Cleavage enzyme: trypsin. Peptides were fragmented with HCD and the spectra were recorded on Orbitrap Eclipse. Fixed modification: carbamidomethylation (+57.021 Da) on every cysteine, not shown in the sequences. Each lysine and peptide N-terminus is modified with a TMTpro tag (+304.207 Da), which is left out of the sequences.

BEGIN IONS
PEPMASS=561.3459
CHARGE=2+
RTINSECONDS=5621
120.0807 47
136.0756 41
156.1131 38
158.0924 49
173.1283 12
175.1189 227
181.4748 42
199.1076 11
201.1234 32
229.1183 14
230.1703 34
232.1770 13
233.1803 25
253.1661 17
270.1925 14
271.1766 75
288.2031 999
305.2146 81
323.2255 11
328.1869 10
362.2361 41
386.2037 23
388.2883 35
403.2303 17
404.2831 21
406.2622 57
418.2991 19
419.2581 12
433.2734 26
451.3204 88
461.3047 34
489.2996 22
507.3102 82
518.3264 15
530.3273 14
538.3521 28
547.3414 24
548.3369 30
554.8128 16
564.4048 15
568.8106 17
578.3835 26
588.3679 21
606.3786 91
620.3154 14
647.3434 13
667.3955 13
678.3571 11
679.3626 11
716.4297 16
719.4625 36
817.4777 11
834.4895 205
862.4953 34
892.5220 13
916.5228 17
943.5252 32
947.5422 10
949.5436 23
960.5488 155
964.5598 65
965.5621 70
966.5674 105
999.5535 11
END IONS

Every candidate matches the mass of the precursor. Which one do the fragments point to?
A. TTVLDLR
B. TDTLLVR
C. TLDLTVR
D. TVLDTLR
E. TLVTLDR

Answer: A
Matched fragment ions of the b and y series: 9 for A, 3 for B, 3 for C, 5 for D and 5 for E.

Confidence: 0.99
Peak identities:
y1-NH3: 158.0924
internal-TV-CO: 173.1283
y1: 175.1189
internal-TV: 201.1234
internal-LD: 229.1183
y2-H2O: 270.1925
y2-NH3: 271.1766
y2: 288.2031
cleaved tag: 305.2146
internal-VLD: 328.1869
y3-NH3: 386.2037
y3: 403.2303
b1: 406.2622
b2-H2O: 489.2996
b2: 507.3102
a3: 578.3835
b3-H2O: 588.3679
b3: 606.3786
y6: 716.4297
b4: 719.4625
b5: 834.4895